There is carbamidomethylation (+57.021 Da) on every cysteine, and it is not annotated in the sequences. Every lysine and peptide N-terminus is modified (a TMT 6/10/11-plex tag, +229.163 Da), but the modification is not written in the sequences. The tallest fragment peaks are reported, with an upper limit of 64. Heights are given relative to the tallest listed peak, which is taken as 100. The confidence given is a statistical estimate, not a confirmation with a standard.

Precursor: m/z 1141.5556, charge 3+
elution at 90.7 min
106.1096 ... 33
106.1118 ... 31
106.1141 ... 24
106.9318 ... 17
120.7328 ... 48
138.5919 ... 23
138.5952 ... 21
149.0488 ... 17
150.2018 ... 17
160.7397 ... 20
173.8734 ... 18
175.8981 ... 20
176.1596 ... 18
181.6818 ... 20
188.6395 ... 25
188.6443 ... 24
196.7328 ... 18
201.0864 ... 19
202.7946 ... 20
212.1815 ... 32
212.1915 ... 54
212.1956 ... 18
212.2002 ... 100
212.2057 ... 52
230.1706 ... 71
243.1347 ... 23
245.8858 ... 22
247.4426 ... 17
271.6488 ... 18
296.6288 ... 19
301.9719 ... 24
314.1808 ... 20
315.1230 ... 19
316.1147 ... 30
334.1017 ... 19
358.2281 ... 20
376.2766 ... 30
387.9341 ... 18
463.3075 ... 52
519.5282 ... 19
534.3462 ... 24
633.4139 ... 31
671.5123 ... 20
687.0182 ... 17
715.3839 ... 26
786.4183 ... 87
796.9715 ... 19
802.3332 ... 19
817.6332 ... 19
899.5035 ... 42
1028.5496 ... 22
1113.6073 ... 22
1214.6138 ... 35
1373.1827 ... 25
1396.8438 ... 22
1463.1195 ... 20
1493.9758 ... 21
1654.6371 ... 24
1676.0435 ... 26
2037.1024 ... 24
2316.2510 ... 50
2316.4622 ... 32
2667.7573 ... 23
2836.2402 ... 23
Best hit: QLDEAIEADATTEAAAESEEVEEEVASK [strong, 90%]
Molecular formula: C137[13C]8H234N32[15N]2O60
Calculated monoisotopic mass: 3421.6514 Da
Error: -1.9 ppm
Explained intensity: 28%
Cleavages seen: 10 of 27
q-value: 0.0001
Measured neutral mass: 3421.645 Da
Order not shown by the fragments: L2-E4, A8-D9, A10-E24
Fragment ions:
  376.2766 y1
  188.6395 y1^2+
  463.3075 y2
  534.3462 y3
  633.4139 y4
  358.2281 b1
  715.3839 b4
  786.4183 b5
  899.5035 b6
  1028.5496 b7
  1214.6138 b9
  316.1147 DEA internal
  230.1706 cleaved tag

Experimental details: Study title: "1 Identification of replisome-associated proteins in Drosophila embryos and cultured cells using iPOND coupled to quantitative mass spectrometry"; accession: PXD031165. Sample: Drosophila melanogaster. Sample details: material: whole embryos; time: 3-5 h after egg laying (post-MZT); extract: iPOND streptavidin pull-down of EdU-labelled nascent chromatin; multiplexed conditions: EdU pulse and thymidine chase replicates. The digesting enzyme was trypsin. Fragmentation: HCD.